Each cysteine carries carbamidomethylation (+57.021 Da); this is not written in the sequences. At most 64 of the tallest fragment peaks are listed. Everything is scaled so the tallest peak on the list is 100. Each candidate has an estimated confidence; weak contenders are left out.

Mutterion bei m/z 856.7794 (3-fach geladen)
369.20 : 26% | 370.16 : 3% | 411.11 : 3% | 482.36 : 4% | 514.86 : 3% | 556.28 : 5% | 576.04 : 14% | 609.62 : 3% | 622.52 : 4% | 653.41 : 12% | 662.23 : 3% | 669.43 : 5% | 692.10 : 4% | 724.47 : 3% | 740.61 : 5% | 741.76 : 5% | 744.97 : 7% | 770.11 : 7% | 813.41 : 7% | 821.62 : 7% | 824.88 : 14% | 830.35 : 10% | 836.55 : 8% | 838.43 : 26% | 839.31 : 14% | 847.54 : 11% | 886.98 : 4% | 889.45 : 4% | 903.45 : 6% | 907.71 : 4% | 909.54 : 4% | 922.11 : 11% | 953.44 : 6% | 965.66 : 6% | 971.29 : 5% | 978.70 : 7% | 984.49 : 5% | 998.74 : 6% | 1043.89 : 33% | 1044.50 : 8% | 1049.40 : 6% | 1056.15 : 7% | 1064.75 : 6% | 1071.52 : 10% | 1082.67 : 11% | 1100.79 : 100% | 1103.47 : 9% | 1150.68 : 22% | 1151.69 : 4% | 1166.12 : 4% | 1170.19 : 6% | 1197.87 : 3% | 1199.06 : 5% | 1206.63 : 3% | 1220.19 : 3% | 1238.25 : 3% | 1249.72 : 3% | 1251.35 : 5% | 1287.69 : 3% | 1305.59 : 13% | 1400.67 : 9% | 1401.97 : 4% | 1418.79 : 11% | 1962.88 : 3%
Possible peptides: {"VSLGSSGEGDTIMALPSELEIIPPR": "90%"}
Mods: none
Theoretical neutral mass: 2567.3153 Da
Matched intensity: 46%
Backbone bonds with an ion: 6 of 24
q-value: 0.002
Protein: Putative transcription elongation factor SPT5 homolog 1 (At4g08350, Q9STN3)
Observed mass: 2567.316 Da
Labelled peaks:
369.20 : 26% y3 | 370.16 : 3% y3 13C | 411.11 : 3% unknown | 482.36 : 4% y4 | 514.86 : 3% unknown | 556.28 : 5% unknown | 576.04 : 14% y10^2 | 609.62 : 3% unknown | 622.52 : 4% unknown | 653.41 : 12% b14^2 | 662.23 : 3% unknown | 669.43 : 5% unknown | 692.10 : 4% unknown | 724.47 : 3% y6 | 740.61 : 5% unknown | 741.76 : 5% unknown | 744.97 : 7% unknown | 770.11 : 7% unknown | 813.41 : 7% unknown | 821.62 : 7% unknown | 824.88 : 14% unknown | 830.35 : 10% unknown | 836.55 : 8% unknown | 838.43 : 26% unknown | 839.31 : 14% unknown | 847.54 : 11% unknown | 886.98 : 4% unknown | 889.45 : 4% unknown | 903.45 : 6% unknown | 907.71 : 4% unknown | 909.54 : 4% unknown | 922.11 : 11% unknown | 953.44 : 6% unknown | 965.66 : 6% unknown | 971.29 : 5% unknown | 978.70 : 7% unknown | 984.49 : 5% unknown | 998.74 : 6% unknown | 1043.89 : 33% b21^2 | 1044.50 : 8% unknown | 1049.40 : 6% unknown | 1056.15 : 7% unknown | 1064.75 : 6% unknown | 1071.52 : 10% unknown | 1082.67 : 11% unknown | 1100.79 : 100% b22^2 | 1103.47 : 9% b12 | 1150.68 : 22% y10 | 1151.69 : 4% y10 13C | 1166.12 : 4% unknown | 1170.19 : 6% unknown | 1197.87 : 3% unknown | 1199.06 : 5% unknown | 1206.63 : 3% unknown | 1220.19 : 3% unknown | 1238.25 : 3% unknown | 1249.72 : 3% unknown | 1251.35 : 5% unknown | 1287.69 : 3% unknown | 1305.59 : 13% b14 | 1400.67 : 9% b15-H2O | 1401.97 : 4% unknown | 1418.79 : 11% b15 | 1962.88 : 3% unknown

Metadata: The sample was prepared from Arabidopsis thaliana. Cleaved with trypsin. Measurements were performed with LTQ Orbitrap Velos as the instrument. Expect fragment mass errors of up to 0.5 m/z.